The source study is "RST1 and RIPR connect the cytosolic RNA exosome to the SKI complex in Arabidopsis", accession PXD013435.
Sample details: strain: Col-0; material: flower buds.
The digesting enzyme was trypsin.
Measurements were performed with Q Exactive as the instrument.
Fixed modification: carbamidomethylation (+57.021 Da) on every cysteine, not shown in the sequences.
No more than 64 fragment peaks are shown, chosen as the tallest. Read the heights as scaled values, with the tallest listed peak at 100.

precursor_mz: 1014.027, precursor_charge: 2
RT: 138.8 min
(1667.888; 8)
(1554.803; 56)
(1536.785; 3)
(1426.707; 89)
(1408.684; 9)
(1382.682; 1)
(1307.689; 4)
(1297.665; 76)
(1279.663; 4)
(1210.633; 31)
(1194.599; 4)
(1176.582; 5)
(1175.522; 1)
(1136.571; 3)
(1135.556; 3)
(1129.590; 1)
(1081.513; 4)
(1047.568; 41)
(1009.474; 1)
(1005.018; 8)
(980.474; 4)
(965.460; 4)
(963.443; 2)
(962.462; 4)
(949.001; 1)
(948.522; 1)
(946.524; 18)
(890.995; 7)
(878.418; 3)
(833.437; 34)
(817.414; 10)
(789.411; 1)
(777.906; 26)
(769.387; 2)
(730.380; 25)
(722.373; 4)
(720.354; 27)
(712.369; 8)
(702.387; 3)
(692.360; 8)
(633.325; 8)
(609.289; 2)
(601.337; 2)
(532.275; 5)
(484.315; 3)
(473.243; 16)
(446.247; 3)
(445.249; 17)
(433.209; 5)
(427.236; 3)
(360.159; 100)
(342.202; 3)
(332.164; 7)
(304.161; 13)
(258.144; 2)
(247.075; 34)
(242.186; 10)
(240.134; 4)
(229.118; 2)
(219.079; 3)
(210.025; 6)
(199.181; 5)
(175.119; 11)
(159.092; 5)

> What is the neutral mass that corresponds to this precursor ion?
2026.039 Da; that is (m/z − 1.00728) times 2.

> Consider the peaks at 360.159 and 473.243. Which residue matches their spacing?
That is a gap of 113.084, so it matches leucine or isoleucine (L/I) (residue mass 113.084).

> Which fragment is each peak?
175.119 -> y1 +R | 304.161 -> y2 +E | 433.209 -> y3 +E | 532.275 -> y4 +V | 633.325 -> y5 +T | 720.354 -> y6 +S | 833.437 -> y7 +L | 946.524 -> y8 +I | 1047.568 -> y9 +T | 1210.633 -> y10 +Y | 1297.665 -> y11 +S | 1426.707 -> y12 +E | 1554.803 -> y13 +K | 777.906 -> y13^2 | 1667.888 -> y14 +I | 890.995 -> y15^2 +L | 247.075 -> b2 +MD | 360.159 -> b3 +L | 473.243 -> b4 +I | 601.337 -> b5 +K | 730.380 -> b6 +E | 817.414 -> b7 +S | 980.474 -> b8 +Y | 1194.599 -> b10 +TI | 1307.689 -> b11 +L | 1279.663 -> y11-18 | 1408.684 -> y12-18 | 1536.785 -> y13-18 | 769.387 -> y13-17^2 | 712.369 -> b6-18 | 962.462 -> b8-18 | 963.443 -> b8-17 | 789.411 -> b14-17^2 | 219.079 -> a2 | 332.164 -> a3 | 445.249 -> a4 | 702.387 -> a6 | 1005.018 -> p-18^2 | 229.118 -> DL internal | 240.134 -> KE-18 internal | 242.186 -> IK internal | 258.144 -> KE internal | 342.202 -> DLI internal | 484.315 -> LIKE internal

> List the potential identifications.
MDLIKESYTILSTVEER (99%)